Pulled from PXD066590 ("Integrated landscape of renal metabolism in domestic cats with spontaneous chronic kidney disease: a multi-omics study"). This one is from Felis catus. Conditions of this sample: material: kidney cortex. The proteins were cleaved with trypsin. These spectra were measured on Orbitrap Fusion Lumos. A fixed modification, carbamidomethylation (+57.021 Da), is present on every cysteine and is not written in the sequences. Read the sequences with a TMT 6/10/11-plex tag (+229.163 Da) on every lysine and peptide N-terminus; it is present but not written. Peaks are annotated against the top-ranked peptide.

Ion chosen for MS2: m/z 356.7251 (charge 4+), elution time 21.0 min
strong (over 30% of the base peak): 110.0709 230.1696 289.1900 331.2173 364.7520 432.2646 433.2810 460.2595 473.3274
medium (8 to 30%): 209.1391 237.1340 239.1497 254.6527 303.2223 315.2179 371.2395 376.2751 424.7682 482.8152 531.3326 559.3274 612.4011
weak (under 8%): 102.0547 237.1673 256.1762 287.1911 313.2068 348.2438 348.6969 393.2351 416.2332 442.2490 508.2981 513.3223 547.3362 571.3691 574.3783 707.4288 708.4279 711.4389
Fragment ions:
m/z 460.2595: b2
m/z 433.2810: y5^2+
m/z 364.7520: y4^2+
m/z 110.0709: imm H
m/z 230.1696: cleaved tag
m/z 473.3274: y2
m/z 331.2173: b1
m/z 432.2646: a2
m/z 289.1900: y5^3+
m/z 559.3274: b3
m/z 376.2751: y1
m/z 303.2223: a1
m/z 209.1391: internal VH-CO
m/z 531.3326: a3
m/z 237.1340: internal VH
m/z 482.8152: y6^2+
m/z 612.4011: y3-NH3
m/z 315.2179: y3^2+
m/z 424.7682: y5-NH3^2+
m/z 102.0547: imm E
m/z 442.2490: b2-H2O
m/z 237.1673: y2^2+
m/z 256.1762: internal VR
m/z 547.3362: y7^2+
m/z 393.2351: internal HVR
m/z 348.6969: b4^2+
Proposed sequence: TEVHVRPK (99%)
Molecular formula: C58[13C]8H112N16[15N]2O16; Calculated mass: 1422.8713 Da; Share of listed intensity explained: 87%; Cleavages seen: 7 of 7; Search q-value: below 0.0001; Taxon: Felis catus; Order taken from the database: none